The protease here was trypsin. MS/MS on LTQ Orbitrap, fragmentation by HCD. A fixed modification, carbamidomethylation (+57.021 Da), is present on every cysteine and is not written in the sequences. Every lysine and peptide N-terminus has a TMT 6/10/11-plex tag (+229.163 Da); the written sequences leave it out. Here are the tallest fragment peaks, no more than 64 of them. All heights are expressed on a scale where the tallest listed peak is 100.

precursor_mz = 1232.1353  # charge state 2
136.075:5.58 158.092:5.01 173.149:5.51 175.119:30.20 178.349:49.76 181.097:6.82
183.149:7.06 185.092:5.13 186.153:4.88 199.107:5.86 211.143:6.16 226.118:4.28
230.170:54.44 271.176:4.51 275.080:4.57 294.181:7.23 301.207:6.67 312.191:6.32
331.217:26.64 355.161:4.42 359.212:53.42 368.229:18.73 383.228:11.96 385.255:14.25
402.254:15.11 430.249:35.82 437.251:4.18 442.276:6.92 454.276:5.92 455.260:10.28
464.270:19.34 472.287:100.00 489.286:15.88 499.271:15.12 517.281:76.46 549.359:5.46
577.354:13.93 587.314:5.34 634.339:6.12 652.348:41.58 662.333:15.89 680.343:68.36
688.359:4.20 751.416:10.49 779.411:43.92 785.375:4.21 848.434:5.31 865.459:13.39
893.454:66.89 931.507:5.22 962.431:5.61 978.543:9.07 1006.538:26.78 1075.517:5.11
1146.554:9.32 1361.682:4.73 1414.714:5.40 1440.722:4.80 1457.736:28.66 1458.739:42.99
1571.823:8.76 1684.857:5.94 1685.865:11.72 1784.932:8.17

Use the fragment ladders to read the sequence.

Converting the precursor at m/z 1232.1353 (2+) to neutral mass gives 2462.256 Da.

We read the y series from the C-terminus, starting from water plus a proton (19.018):
y1 175.119: +156.101 = R
y3 385.255: +210.136 = a gap that fits L/I + P (order open)
y4 472.287: +87.032 = S
y5 587.314: +115.027 = D
y6 688.359: +101.045 = T
y8 962.431: +274.072 = a gap that fits C(+57.02) + N (order open)
y9 1075.517: +113.086 = L/I
y10 1146.554: +71.037 = A
y? 1457.736: +311.182 = residues not identified by this step
y? 1684.857: +227.121 = a gap that fits A + R, or L/I + N, or Q + V (order open)
Last y ion to MH+: 778.41 = residues not identified by this step

Stepping through the b ions from the N-terminus, beginning from a proton (1.007):
b1 359.212: +358.205 = E with the terminal +229.16
b2 430.249: +71.037 = A
b3 517.281: +87.032 = S
b4 680.343: +163.062 = Y
b5 779.411: +99.068 = V
b6 893.454: +114.043 = N
b7 1006.538: +113.084 = L/I

Reading, N- to C-terminus: EASYVNL[311.182]AL[274.072]TDS[210.136]R (unresolved stretches are given as masses). Each L may be isoleucine.

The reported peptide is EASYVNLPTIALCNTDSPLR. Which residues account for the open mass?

311.182 Da is PTI, whose residues add up to 311.185.
274.072 Da is C[Carbamidomethyl]N, whose residues add up to 274.074.
210.136 Da is PL, whose residues add up to 210.137.
The whole peptide comes to 2462.268 Da, against 2462.256 measured.

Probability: 0.99
Identified fragments: 175.12 y1+ | 385.26 y3+ | 472.29 y4+ | 587.31 y5+ | 688.36 y6+ | 962.43 y8+ | 1075.52 y9+ | 1146.55 y10+ | 1457.74 y13+ | 1684.86 y15+ | 359.21 b1+ | 430.25 b2+ | 517.28 b3+ | 680.34 b4+ | 779.41 b5+ | 893.45 b6+ | 1006.54 b7+ | 158.09 y1-NH3+ | 271.18 y2-NH3+ | 368.23 y3-NH3+ | 454.28 y4-H2O+ | 455.26 y4-NH3+ | 785.38 y7-NH3+ | 1440.72 y13-NH3+ | 499.27 b3-H2O+ | 662.33 b4-H2O+ | 331.22 a1+ | 402.25 a2+ | 489.29 a3+ | 652.35 a4+ | 751.42 a5+ | 865.46 a6+ | 978.54 a7+ | 181.10 internal PT-H2O | 183.15 internal LP-CO | 185.09 internal SP | 199.11 internal PT | 211.14 internal LP | 275.08 internal CN | 294.18 internal LPT-H2O | 312.19 internal LPT | 383.23 internal PTIA | 136.08 Imm-Y | 230.17 cleaved tag | 1458.74 y13+ iso1 | 1685.87 y15+ iso1